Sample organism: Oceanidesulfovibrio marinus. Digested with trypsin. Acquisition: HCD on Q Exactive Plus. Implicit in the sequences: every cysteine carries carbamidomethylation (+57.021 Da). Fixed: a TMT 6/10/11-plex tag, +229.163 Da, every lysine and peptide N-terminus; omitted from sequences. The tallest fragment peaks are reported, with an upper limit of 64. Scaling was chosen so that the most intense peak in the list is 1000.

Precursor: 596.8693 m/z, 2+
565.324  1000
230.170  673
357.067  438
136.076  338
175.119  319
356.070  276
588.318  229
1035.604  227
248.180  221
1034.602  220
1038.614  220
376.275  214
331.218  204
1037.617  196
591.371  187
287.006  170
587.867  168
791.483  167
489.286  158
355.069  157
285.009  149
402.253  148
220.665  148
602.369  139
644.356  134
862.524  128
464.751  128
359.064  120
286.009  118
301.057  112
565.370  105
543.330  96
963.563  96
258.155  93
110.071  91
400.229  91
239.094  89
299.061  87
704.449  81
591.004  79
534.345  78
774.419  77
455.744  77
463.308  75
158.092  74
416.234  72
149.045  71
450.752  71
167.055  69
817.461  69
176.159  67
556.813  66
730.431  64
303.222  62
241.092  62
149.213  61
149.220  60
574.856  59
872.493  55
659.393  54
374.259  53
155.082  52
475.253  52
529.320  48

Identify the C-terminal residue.
Lysine (K)

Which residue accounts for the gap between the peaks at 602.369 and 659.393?
The peaks are 57.024 apart, matching glycine (G) with residue mass 57.021.

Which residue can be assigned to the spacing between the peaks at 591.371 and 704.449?
Peak-to-peak difference 113.078; matches leucine or isoleucine (L/I), residue mass 113.084.

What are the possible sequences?
* TASLGASK	confident, 99%

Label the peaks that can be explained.
230.170 is intact tag; 303.222 is a1; 331.218 is b1; 374.259 is a2; 376.275 is y1; 402.253 is b2; 463.308 is y2; 489.286 is b3; 534.345 is y3; 587.867 is precursor-H2O^2+; 591.371 is y4; 602.369 is b4; 659.393 is b5; 704.449 is y5; 730.431 is b6; 791.483 is y6; 817.461 is b7; 862.524 is y7